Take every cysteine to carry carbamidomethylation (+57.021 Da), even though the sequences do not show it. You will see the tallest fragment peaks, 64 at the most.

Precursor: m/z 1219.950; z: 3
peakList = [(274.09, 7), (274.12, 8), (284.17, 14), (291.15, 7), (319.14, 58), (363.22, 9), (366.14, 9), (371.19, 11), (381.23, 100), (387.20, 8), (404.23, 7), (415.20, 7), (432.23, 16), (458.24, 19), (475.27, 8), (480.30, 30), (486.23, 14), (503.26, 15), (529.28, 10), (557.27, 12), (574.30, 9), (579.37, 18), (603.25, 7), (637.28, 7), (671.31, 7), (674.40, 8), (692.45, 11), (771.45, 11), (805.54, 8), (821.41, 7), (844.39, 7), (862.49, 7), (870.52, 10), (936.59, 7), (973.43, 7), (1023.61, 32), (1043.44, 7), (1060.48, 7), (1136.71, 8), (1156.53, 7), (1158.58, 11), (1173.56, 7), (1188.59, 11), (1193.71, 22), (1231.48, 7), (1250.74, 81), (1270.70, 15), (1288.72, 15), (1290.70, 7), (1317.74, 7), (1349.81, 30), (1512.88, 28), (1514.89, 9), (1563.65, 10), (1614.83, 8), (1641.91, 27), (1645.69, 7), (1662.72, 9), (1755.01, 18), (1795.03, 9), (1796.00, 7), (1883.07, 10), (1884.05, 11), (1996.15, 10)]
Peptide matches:
1. GNFLAANDQELDCDVLQLEYVGGISMLIVVPHK	almost certain
Matched intensity: 73%
Cleavages seen: 23 of 32
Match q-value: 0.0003
Protein's organism: Equus caballus
Precursor neutral mass: 3656.828 Da
Residues whose order the peaks leave open: G1-F3, N7-E10, D12-D14, G23-I24, H32-K33
Identified fragments: y2 284.17 | y3 381.23 | y4 480.30 | y5 579.37 | y6 692.45 | y7 805.54 | y8 936.59 | y9 1023.61 | y11 1193.71 | y12 1250.74 | y13 1349.81 | y14 1512.88 | y15 1641.91 | y16 1755.01 | y17 1883.07 | y18 1996.15 | b3 319.14 | b4 432.23 | b5 503.26 | b6 574.30 | b10 1060.48 | b11 1173.56 | b14 1563.65 | b15 1662.72 | y3-H2O 363.22 | y23-H2O^2 1290.70 | b4-NH3 415.20 | b5-NH3 486.23 | b6-NH3 557.27 | b7-NH3 671.31 | b10-NH3 1043.44 | b11-NH3 1156.53 | b15-NH3 1645.69 | a3 291.15 | a4 404.23 | a5 475.27 | int QEL 371.19

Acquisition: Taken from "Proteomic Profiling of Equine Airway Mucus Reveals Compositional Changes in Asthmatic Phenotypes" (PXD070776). The specimen is from Equus caballus. Sample details: material: airway mucus from bronchoalveolar lavage fluid; extract: Alcian Blue precipitated mucus pellet, FASP tryptic digest. Digestion enzyme: trypsin. MS2 spectra: HCD, acquired on Q Exactive HF.